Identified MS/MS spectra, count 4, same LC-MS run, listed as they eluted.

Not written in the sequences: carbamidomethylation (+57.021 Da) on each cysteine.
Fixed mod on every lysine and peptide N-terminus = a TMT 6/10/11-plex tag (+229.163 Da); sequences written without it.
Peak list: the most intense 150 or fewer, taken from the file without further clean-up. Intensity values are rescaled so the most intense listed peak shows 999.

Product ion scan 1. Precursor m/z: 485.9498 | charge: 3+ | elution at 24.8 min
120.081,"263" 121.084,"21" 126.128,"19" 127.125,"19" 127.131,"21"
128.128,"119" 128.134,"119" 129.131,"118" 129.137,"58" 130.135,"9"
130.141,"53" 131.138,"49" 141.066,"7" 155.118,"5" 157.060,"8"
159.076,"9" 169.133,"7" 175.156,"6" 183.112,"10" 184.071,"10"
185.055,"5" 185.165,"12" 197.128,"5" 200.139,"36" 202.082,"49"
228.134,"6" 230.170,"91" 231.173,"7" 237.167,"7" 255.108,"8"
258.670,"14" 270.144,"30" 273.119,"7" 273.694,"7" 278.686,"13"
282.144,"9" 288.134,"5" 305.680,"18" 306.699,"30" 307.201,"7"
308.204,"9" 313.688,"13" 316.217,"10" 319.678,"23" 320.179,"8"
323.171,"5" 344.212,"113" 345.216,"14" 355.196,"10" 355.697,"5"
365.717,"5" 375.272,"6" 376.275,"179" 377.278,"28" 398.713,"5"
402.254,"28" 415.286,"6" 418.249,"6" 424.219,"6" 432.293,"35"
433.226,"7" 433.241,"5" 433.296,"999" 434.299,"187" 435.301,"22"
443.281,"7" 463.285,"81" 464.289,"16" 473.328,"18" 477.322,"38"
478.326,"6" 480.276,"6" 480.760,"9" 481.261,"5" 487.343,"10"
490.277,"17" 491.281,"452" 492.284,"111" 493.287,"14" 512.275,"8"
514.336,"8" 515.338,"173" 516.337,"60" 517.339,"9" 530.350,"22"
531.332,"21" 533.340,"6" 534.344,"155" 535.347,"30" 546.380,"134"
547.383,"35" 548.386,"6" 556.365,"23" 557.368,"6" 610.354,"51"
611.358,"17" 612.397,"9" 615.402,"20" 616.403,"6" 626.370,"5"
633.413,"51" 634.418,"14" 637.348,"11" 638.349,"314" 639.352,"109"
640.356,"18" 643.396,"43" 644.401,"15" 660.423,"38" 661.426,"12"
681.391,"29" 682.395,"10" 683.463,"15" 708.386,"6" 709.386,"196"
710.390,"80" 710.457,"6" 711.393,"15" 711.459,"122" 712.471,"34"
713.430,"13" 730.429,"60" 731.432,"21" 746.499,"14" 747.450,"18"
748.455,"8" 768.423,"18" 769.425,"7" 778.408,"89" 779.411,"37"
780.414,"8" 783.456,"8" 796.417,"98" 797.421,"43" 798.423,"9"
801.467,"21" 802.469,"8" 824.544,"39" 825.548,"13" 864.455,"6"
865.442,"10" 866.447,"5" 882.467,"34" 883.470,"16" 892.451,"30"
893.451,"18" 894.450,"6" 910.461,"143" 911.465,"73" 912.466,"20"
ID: NFFASNIGK
ID confidence: 0.99
Mass error: -0.8 ppm | Intensity explained: 79% | Cleavages seen: 8 of 8 | Protein match: Pectate lyase (CTHT_0049540, G0SBA7) | Measured neutral mass: 1454.828 Da
Matched peaks: 376.275: y1 | 433.296: y2 | 546.380: y3 | 273.694: y3(2+) | 660.423: y4 | 747.450: y5 | 344.212: b1 | 491.281: b2 | 638.349: b3 | 709.386: b4 | 796.417: b5 | 910.461: b6 | 415.286: y2-H2O | 643.396: y4-NH3 | 730.429: y5-NH3 | 365.717: y5-NH3(2+) | 801.467: y6-NH3 | 778.408: b5-H2O | 892.451: b6-H2O | 316.217: a1 | 463.285: a2 | 610.354: a3 | 681.391: a4 | 768.423: a5 | 882.467: a6 | 480.276: precursor-NH3(3+) | 141.066: internal-AS-H2O | 159.076: internal-AS | 184.071: internal-SN-H2O | 200.139: internal-NI-CO | 202.082: internal-SN | 228.134: internal-NI | 255.108: internal-ASN-H2O | 273.119: internal-ASN | 120.081: F immonium | 230.170: tag ion | 126.128: reporter | 127.125: reporter | 127.131: reporter | 128.128: reporter | 128.134: reporter | 129.131: reporter | 129.137: reporter | 130.135: reporter | 130.141: reporter | 131.138: reporter | 121.084: F immonium 13C | 231.173: tag ion 13C | 345.216: b1 13C | 377.278: y1 13C | 434.299: y2 13C | 435.301: y2 13C2 | 464.289: a2 13C | 492.284: b2 13C | 493.287: b2 13C2 | 547.383: y3 13C | 548.386: y3 13C2 | 611.358: a3 13C | 639.352: b3 13C | 640.356: b3 13C2 | 644.401: y4-NH3 13C | 661.426: y4 13C | 682.395: a4 13C | 710.390: b4 13C | 711.393: b4 13C2 | 731.432: y5-NH3 13C | 748.455: y5 13C | 769.425: a5 13C | 779.411: b5-H2O 13C | 780.414: b5-H2O 13C2 | 797.421: b5 13C | 798.423: b5 13C2 | 802.469: y6-NH3 13C | 883.470: a6 13C | 893.451: b6-H2O 13C | 894.450: b6-H2O 13C2 | 911.465: b6 13C | 912.466: b6 13C2

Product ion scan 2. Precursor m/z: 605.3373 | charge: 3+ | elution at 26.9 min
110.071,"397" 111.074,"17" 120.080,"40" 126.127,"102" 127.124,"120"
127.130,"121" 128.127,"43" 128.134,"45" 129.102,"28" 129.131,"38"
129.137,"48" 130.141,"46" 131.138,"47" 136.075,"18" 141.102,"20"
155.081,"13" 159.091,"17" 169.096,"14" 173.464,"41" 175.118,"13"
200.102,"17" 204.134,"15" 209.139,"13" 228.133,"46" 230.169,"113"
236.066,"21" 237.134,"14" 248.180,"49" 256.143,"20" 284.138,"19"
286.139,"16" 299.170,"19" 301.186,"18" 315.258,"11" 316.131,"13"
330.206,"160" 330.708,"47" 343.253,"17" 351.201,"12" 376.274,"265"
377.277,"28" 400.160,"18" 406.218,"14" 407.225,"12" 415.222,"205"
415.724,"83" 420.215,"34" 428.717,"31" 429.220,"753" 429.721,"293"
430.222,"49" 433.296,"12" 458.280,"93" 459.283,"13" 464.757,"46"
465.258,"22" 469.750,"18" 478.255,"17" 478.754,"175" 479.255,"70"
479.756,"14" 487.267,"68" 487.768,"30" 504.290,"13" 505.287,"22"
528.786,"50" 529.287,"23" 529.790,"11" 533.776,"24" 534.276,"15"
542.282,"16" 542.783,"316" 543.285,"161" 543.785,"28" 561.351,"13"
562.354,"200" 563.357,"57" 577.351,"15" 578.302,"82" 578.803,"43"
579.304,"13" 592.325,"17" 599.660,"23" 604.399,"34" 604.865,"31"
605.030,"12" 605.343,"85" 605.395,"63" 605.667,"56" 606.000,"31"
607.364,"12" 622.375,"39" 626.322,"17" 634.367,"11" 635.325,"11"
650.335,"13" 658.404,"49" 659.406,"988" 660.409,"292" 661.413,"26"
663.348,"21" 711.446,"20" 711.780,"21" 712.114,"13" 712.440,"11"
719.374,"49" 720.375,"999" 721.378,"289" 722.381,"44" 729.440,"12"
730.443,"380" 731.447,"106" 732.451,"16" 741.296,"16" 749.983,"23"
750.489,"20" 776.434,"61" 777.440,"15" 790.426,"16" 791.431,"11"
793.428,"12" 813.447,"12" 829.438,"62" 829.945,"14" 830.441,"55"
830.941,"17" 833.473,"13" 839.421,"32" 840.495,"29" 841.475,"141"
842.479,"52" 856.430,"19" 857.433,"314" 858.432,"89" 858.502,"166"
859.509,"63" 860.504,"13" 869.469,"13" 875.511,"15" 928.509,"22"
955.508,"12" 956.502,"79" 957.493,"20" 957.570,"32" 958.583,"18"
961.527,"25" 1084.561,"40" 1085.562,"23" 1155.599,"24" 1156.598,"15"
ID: LDFDHVQAPWK
ID confidence: 0.99
Mass error: -1.5 ppm | Intensity explained: 82% | Cleavages seen: 9 of 10 | Protein match: Putative FAD binding protein (CTHT_0003860, G0RZR1) | Measured neutral mass: 1812.990 Da
Matched peaks: 376.274: y1 | 562.354: y2 | 659.406: y3 | 330.206: y3(2+) | 730.443: y4 | 858.502: y5 | 957.570: y6 | 343.253: b1 | 458.280: b2 | 720.375: b4 | 857.433: b5 | 429.220: b5(2+) | 956.502: b6 | 478.754: b6(2+) | 1084.561: b7 | 542.783: b7(2+) | 1155.599: b8 | 578.302: b8(2+) | 841.475: y5-NH3 | 839.421: b5-H2O | 420.215: b5-H2O(2+) | 469.750: b6-H2O(2+) | 533.776: b7-H2O(2+) | 315.258: a1 | 577.351: a3 | 829.438: a5 | 928.509: a6 | 599.660: precursor-NH3(3+) | 141.102: internal-AP-CO | 169.096: internal-AP | 200.102: internal-QA | 209.139: internal-HV-CO | 228.133: internal-VQ | 237.134: internal-HV | 256.143: internal-PW-CO | 284.138: internal-PW | 299.170: internal-VQA | 400.160: internal-FDH | 110.071: H immonium | 120.080: F immonium | 159.091: W immonium | 230.169: tag ion | 126.127: reporter | 127.124: reporter | 127.130: reporter | 128.127: reporter | 128.134: reporter | 129.131: reporter | 129.137: reporter | 130.141: reporter | 131.138: reporter | 111.074: H immonium 13C | 330.708: y3(2+) 13C | 377.277: y1 13C | 429.721: b5(2+) 13C | 430.222: b5(2+) 13C2 | 459.283: b2 13C | 479.255: b6(2+) 13C | 479.756: b6(2+) 13C2 | 534.276: b7-H2O(2+) 13C | 543.285: b7(2+) 13C | 543.785: b7(2+) 13C2 | 563.357: y2 13C | 578.803: b8(2+) 13C | 579.304: b8(2+) 13C2 | 660.409: y3 13C | 661.413: y3 13C2 | 721.378: b4 13C | 722.381: b4 13C2 | 731.447: y4 13C | 732.451: y4 13C2 | 830.441: a5 13C | 842.479: y5-NH3 13C | 858.432: b5 13C | 859.509: y5 13C | 1085.562: b7 13C | 1156.598: b8 13C

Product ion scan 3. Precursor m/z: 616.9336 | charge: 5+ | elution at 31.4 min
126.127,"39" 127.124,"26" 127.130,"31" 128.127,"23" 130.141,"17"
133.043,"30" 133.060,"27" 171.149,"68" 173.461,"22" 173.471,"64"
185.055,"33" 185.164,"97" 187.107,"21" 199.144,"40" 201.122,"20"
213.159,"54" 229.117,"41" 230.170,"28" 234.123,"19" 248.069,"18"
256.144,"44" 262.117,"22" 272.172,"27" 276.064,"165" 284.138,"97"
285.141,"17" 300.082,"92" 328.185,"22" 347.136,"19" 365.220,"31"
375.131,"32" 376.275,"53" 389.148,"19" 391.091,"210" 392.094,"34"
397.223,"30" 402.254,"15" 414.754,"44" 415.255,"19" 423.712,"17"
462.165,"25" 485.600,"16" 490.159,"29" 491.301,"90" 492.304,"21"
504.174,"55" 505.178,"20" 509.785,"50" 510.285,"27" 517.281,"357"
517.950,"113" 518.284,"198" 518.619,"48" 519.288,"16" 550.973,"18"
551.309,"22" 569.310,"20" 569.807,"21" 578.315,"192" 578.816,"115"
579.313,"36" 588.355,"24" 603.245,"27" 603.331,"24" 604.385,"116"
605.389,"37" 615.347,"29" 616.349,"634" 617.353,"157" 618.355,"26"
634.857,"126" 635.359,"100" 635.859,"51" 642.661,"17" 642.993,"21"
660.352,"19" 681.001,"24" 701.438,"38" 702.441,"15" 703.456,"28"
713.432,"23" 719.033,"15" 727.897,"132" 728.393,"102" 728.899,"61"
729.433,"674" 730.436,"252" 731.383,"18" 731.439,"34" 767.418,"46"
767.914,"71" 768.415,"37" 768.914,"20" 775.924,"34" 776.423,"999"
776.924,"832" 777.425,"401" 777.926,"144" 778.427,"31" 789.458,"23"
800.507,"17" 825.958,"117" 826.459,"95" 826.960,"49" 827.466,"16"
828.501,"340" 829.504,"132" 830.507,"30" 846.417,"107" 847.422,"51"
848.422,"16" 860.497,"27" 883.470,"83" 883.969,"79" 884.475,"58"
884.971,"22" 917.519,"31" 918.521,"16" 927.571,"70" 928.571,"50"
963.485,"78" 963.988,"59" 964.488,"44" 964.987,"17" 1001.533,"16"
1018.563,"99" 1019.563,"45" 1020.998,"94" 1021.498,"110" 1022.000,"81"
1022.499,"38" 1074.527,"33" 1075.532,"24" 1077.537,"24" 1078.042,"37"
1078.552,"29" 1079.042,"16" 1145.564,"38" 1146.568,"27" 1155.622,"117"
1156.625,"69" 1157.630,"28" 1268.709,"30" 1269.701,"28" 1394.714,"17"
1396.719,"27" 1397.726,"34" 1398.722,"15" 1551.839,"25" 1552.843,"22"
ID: TADVIVVLDCDVPWIHTQCKPR
ID confidence: 0.99
Mass error: -1.2 ppm | Intensity explained: 80% | Cleavages seen: 17 of 21 | Protein match: Putative thiamin pyrophosphate binding protein (CTHT_0021400, G0S3I7) | Measured neutral mass: 3079.632 Da
Matched peaks: 272.172: y2 | 789.458: y4 | 917.519: y5 | 1018.563: y6 | 509.785: y6(2+) | 1155.622: y7 | 578.315: y7(2+) | 1268.709: y8 | 634.857: y8(2+) | 727.897: y9(2+) | 485.600: y9(3+) | 1551.839: y10 | 776.423: y10(2+) | 517.950: y10(3+) | 825.958: y11(2+) | 550.973: y11(3+) | 883.470: y12(2+) | 963.485: y13(2+) | 642.661: y13(3+) | 1020.998: y14(2+) | 681.001: y14(3+) | 1077.537: y15(2+) | 402.254: b2 | 517.281: b3 | 729.433: b5 | 828.501: b6 | 927.571: b7 | 1001.533: y6-NH3 | 569.310: y7-H2O(2+) | 569.807: y7-NH3(2+) | 767.418: y10-H2O(2+) | 767.914: y10-NH3(2+) | 1396.719: b20-NH3(2+) | 701.438: a5 | 800.507: a6 | 171.149: internal-VV-CO | 185.164: internal-VI-CO | 199.144: internal-VV | 201.122: internal-LD-CO | 213.159: internal-VI | 229.117: internal-LD | 248.069: internal-DC-CO | 256.144: internal-PW-CO | 276.064: internal-DC | 284.138: internal-PW | 328.185: internal-DVI | 375.131: internal-CDV | 389.148: internal-LDC | 391.091: internal-DCD | 397.223: internal-PWI | 490.159: internal-DCDV | 504.174: internal-LDCD | 615.347: internal-CKP | 133.043: C(cam) immonium | 230.170: tag ion | 126.127: reporter | 127.124: reporter | 127.130: reporter | 128.127: reporter | 130.141: reporter | 285.141: internal-PW 13C | 392.094: internal-DCD 13C | 505.178: internal-LDCD 13C | 510.285: y6(2+) 13C | 518.284: y10(3+) 13C | 518.619: y10(3+) 13C2 | 551.309: y11(3+) 13C | 578.816: y7(2+) 13C | 579.313: y7(2+) 13C2 | 635.359: y8(2+) 13C | 635.859: y8(2+) 13C2 | 642.993: y13(3+) 13C | 702.441: a5 13C | 728.393: y9(2+) 13C | 728.899: y9(2+) 13C2 | 730.436: b5 13C | 731.439: b5 13C2 | 768.415: y10-NH3(2+) 13C | 768.914: y10-NH3(2+) 13C2 | 776.924: y10(2+) 13C | 777.425: y10(2+) 13C2 | 777.926: y10(2+) 13C3 | 826.459: y11(2+) 13C | 826.960: y11(2+) 13C2 | 827.466: y11(2+) 13C3 | 829.504: b6 13C | 830.507: b6 13C2 | 883.969: y12(2+) 13C | 884.475: y12(2+) 13C2 | 884.971: y12(2+) 13C3 | 918.521: y5 13C | 928.571: b7 13C | 963.988: y13(2+) 13C | 964.488: y13(2+) 13C2 | 964.987: y13(2+) 13C3 | 1019.563: y6 13C | 1021.498: y14(2+) 13C | 1022.000: y14(2+) 13C2 | 1022.499: y14(2+) 13C3 | 1078.042: y15(2+) 13C | 1078.552: y15(2+) 13C2 | 1156.625: y7 13C | 1157.630: y7 13C2 | 1552.843: y10 13C

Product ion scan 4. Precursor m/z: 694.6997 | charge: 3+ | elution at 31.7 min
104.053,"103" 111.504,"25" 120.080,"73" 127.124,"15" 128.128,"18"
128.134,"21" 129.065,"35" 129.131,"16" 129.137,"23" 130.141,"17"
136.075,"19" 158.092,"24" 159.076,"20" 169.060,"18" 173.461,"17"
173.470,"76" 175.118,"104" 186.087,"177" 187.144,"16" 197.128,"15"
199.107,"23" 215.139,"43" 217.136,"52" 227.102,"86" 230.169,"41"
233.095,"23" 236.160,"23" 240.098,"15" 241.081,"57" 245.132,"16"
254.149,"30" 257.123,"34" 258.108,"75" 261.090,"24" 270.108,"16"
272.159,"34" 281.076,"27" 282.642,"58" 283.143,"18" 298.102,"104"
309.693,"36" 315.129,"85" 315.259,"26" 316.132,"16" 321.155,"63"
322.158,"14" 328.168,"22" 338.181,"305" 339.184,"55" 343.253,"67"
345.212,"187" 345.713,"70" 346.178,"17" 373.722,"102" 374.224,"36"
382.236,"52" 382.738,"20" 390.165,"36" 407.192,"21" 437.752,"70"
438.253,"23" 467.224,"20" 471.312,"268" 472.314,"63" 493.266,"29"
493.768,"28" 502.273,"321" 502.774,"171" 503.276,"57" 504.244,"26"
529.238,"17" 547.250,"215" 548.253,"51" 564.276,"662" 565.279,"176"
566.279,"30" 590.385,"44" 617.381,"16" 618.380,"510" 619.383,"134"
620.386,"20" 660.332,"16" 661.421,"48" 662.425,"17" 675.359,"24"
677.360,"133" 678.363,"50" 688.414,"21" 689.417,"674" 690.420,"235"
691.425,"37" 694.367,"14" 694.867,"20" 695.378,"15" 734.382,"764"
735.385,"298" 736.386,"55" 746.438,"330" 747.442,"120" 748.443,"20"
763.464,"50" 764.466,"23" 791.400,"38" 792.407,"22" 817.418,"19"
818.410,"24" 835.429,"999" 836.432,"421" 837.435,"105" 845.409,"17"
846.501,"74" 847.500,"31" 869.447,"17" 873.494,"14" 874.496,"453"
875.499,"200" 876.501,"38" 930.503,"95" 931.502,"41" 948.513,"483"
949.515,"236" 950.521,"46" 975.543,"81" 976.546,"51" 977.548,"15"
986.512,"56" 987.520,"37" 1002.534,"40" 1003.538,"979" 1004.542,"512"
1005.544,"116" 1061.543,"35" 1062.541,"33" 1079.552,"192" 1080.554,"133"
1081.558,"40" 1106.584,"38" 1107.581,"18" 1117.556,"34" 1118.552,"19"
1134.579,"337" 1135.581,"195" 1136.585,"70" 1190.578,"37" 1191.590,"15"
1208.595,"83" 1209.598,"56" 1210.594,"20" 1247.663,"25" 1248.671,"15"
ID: IQFAGQEMLTGLPEYR
ID confidence: 0.99
Mass error: -2.2 ppm | Intensity explained: 87% | Cleavages seen: 15 of 15 | Protein match: Uracil catabolism protein (CTHT_0027580, G0S764) | Measured neutral mass: 2081.077 Da
Matched peaks: 175.118: y1 | 338.181: y2 | 467.224: y3 | 564.276: y4 | 282.642: y4(2+) | 677.360: y5 | 734.382: y6 | 835.429: y7 | 948.513: y8 | 1079.552: y9 | 1208.595: y10 | 343.253: b1 | 471.312: b2 | 618.380: b3 | 689.417: b4 | 746.438: b5 | 874.496: b6 | 1003.538: b7 | 1134.579: b8 | 1247.663: b9 | 158.092: y1-NH3 | 321.155: y2-NH3 | 547.250: y4-NH3 | 660.332: y5-NH3 | 817.418: y7-H2O | 818.410: y7-NH3 | 930.503: y8-H2O | 1061.543: y9-H2O | 1190.578: y10-H2O | 986.512: b7-NH3 | 1117.556: b8-NH3 | 315.259: a1 | 590.385: a3 | 661.421: a4 | 846.501: a6 | 975.543: a7 | 1106.584: a8 | 129.065: internal-AG | 159.076: internal-TG | 186.087: internal-GQ | 187.144: internal-LT-CO | 197.128: internal-LT-H2O | 199.107: internal-PE-CO | 215.139: internal-LT | 217.136: internal-ML-CO | 227.102: internal-PE | 233.095: internal-EM-CO | 240.098: internal-QE-H2O | 245.132: internal-ML | 254.149: internal-LTG-H2O | 257.123: internal-AGQ | 258.108: internal-QE | 261.090: internal-EM | 272.159: internal-LTG | 315.129: internal-GQE | 328.168: internal-MLT-H2O | 346.178: internal-MLT | 390.165: internal-PEY | 104.053: M immonium | 120.080: F immonium | 136.075: Y immonium | 230.169: tag ion | 127.124: reporter | 128.128: reporter | 128.134: reporter | 129.131: reporter | 129.137: reporter | 130.141: reporter | 283.143: y4(2+) 13C | 316.132: internal-GQE 13C | 322.158: y2-NH3 13C | 339.184: y2 13C | 472.314: b2 13C | 548.253: y4-NH3 13C | 565.279: y4 13C | 566.279: y4 13C2 | 619.383: b3 13C | 620.386: b3 13C2 | 662.425: a4 13C | 678.363: y5 13C | 690.420: b4 13C | 691.425: b4 13C2 | 735.385: y6 13C | 736.386: y6 13C2 | 747.442: b5 13C | 748.443: b5 13C2 | 836.432: y7 13C | 837.435: y7 13C2 | 847.500: a6 13C | 875.499: b6 13C | 876.501: b6 13C2 | 931.502: y8-H2O 13C | 949.515: y8 13C | 950.521: y8 13C2 | 976.546: a7 13C | 977.548: a7 13C2 | 987.520: b7-NH3 13C | 1004.542: b7 13C | 1005.544: b7 13C2 | 1062.541: y9-H2O 13C | 1080.554: y9 13C | 1081.558: y9 13C2 | 1107.581: a8 13C | 1118.552: b8-NH3 13C | 1135.581: b8 13C | 1136.585: b8 13C2 | 1191.590: y10-H2O 13C | 1209.598: y10 13C | 1210.594: y10 13C2 | 1248.671: b9 13C

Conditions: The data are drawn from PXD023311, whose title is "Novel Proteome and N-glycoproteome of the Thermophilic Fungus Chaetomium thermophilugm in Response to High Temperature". The sample material stems from Thermochaetoides thermophila. Recorded for this sample: strain: CGMCC 3.17990; material: mycelium; medium: CCM medium; time: 3 days growth; temperature: 30, 50 and 55 °C mixed in one TMT set; fraction: 11. Proteins were cut into peptides with trypsin. Instrument: Q Exactive Plus; fragmentation: HCD.